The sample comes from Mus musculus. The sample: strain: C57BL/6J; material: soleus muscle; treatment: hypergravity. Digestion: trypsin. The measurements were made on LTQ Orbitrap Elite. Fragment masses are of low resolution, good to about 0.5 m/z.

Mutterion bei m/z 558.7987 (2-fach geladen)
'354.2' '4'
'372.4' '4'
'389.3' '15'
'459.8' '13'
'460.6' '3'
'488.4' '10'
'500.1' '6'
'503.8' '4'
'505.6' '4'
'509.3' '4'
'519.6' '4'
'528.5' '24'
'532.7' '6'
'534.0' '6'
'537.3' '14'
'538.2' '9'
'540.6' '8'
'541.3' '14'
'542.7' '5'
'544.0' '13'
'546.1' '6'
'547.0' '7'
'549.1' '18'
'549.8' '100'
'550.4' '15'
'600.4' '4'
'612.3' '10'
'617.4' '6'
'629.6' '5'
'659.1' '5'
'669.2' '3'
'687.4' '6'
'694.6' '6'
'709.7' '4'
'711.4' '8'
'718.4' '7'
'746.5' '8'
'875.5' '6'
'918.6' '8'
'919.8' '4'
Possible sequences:
1. (+57.02)-IISEEVQNK, probability 70%
Explained peaks:
  389.3 y3 +QNK
  488.4 y4 +V
  617.4 y5 +E
  746.5 y6 +E
  600.4 y5-NH3
  549.8 precursor-H2O(2+)